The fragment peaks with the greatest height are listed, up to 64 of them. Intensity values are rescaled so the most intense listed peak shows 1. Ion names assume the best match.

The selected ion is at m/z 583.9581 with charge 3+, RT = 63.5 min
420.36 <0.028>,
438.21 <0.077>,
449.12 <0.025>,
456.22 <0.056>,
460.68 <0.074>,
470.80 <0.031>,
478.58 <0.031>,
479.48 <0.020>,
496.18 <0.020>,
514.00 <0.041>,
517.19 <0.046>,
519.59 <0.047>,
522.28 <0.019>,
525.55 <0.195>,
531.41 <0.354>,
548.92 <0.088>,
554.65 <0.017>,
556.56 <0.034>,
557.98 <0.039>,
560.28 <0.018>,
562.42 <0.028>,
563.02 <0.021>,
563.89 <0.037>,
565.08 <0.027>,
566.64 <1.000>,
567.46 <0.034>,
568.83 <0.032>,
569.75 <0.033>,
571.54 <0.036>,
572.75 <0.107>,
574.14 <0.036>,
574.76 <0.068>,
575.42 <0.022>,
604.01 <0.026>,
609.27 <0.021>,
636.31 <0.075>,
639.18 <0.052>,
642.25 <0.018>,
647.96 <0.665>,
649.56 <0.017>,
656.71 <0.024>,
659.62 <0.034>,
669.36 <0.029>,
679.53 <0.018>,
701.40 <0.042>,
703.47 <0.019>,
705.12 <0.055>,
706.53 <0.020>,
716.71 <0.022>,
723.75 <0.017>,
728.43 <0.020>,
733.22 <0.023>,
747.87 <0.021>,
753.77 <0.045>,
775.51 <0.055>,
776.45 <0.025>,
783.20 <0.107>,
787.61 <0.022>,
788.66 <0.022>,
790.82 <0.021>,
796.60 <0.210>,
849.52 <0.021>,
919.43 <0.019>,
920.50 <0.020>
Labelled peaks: b5 (456.22) | y13-H2O^3+ or y13-NH3^3+ (525.55) | y13^3+ (531.41) | y5 (636.31) | y10^2+ (647.96) | y6 (783.20) | y13^2+ (796.60)
Assignment: SAPSIPK[Carbamyl]ENFSC[Carbamidomethyl]LTR 0.85; alternatively anything else 0.15
Mods: carbamylation on K7 and carbamidomethylation on C12 | Monoisotopic mass: 1748.8516 Da | Explained intensity: 37% | Bond coverage: 4 of 14 | Protein's organism: Mus musculus | Residues whose order the peaks leave open: S1-A2, P3-I5, P6-N9, S11-R15

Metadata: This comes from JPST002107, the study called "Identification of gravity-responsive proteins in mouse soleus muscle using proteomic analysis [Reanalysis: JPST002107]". Biological source: Mus musculus. Soleus muscle proteins, apparently split into soluble and insoluble fractions, tryptic digestion, LC-MS/MS data-dependent acquisition on LTQ Orbitrap Elite; Mascot search against UniProt, 1% FDR; label-free quantification in Progenesis. Cleaved with trypsin. The instrument in this experiment was LTQ Orbitrap Elite; ions were fragmented by CID. Low-resolution MS/MS; allow 0.5 m/z on fragment masses.